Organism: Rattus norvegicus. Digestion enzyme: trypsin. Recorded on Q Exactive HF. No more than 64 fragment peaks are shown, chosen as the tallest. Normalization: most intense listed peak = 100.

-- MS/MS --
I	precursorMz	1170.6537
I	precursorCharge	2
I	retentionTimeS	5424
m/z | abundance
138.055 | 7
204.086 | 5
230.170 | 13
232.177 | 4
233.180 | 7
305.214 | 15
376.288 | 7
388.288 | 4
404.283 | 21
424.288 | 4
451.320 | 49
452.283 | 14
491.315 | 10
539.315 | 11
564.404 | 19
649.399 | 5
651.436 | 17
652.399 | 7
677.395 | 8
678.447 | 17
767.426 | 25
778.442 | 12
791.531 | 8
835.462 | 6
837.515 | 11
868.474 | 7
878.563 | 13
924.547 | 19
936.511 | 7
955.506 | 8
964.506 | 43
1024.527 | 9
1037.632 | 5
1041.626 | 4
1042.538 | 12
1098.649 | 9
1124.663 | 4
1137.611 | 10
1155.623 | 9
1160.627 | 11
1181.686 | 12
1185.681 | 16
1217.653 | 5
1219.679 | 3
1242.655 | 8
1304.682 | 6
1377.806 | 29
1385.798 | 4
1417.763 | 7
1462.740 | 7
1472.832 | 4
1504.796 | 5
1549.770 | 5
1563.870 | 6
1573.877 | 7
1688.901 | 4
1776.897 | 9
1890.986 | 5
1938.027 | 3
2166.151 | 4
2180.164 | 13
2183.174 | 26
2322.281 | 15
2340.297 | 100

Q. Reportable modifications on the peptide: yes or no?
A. The answer is yes: a TMTpro tag on the N-terminus and a TMTpro tag on K16.

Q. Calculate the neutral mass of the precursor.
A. 2339.293 Da [(m/z − 1.00728) × 2].

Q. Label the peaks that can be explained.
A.
  451.320 y1
  564.404 y2
  678.447 y3
  791.531 y4
  878.563 y5
  1041.626 y6
  1098.649 y7
  1185.681 y8
  1385.798 y10
  1472.832 y11
  1573.877 y12
  1688.901 y13
  452.283 b1
  539.315 b2
  652.399 b3
  767.426 b4
  868.474 b5
  955.506 b6
  1042.538 b7
  1155.623 b8
  1242.655 b9
  1462.740 b11
  1549.770 b12
  1776.897 b14
  778.442 y12-H2O²⁺
  1024.527 b7-H2O
  1137.611 b8-H2O
  424.288 a1
  2340.297 prec
  305.214 whole tag

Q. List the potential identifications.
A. [+304.2071]-FSIDTSSISGYSLNIK[+304.2071], almost certain, 99%

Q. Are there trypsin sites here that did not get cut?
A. No site was missed.

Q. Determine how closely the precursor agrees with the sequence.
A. Theory gives m/z 1170.6508; the error is then +2.5 ppm.

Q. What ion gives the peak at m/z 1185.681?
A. m/z 1185.681: y8, the last 8 residues (SGYSLNIK), charge 1+.